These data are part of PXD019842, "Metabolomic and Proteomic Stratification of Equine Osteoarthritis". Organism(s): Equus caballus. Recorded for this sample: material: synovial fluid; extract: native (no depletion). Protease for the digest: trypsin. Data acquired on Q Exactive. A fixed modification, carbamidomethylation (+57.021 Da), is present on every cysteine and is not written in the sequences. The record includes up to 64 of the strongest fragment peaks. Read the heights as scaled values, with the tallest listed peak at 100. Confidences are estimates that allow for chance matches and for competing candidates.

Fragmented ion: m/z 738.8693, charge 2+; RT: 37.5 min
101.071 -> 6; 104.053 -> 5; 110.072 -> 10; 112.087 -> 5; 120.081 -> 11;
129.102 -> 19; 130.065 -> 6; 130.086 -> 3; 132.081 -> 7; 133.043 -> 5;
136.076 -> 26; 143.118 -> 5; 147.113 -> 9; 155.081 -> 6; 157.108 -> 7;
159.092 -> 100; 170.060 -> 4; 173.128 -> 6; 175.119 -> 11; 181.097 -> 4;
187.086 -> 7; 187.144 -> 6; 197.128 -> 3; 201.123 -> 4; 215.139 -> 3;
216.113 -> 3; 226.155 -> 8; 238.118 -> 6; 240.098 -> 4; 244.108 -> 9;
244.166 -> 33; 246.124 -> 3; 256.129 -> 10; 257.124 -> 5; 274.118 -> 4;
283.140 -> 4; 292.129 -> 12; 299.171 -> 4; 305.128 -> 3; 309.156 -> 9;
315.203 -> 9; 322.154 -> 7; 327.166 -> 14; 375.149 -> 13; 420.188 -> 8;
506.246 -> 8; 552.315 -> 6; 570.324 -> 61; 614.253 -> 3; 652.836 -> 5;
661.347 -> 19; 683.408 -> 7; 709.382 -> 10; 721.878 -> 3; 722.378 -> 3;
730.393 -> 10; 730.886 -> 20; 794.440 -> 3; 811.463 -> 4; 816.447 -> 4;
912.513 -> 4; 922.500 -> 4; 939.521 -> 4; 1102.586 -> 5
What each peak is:
m/z 147.113: y1+ +K
m/z 244.166: y2+ +P
m/z 315.203: y3+ +A
m/z 570.324: y6+ +PGT
m/z 683.408: y7+ +I
m/z 811.463: y8+ +Q
m/z 939.521: y9+ +Q
m/z 1102.586: y10+ +Y
m/z 375.149: b3+ +MGW
m/z 129.102: y1-H2O+
m/z 130.086: y1-NH3+
m/z 226.155: y2-H2O+
m/z 552.315: y6-H2O+
m/z 794.440: y8-NH3+
m/z 922.500: y9-NH3+
m/z 155.081: internal PG
m/z 216.113: internal GW-CO
m/z 238.118: internal PGT-H2O
m/z 244.108: internal GW
m/z 256.129: internal PGT
m/z 257.124: internal QQ
m/z 292.129: internal YQ
m/z 327.166: internal PGTA
m/z 420.188: internal YQQ
m/z 101.071: immonium Q
m/z 104.053: immonium M
m/z 136.076: immonium Y
m/z 159.092: immonium W
Rank 1: MGWYQQIPGTAPK
Reliability: confident
Theoretical neutral mass: 1475.7231 Da | Mass error: +0.6 ppm | Matched intensity: 63% | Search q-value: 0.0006 | Specificity: one end was not made by the enzyme | Stretches of unproven order: M1-W3, P8-T10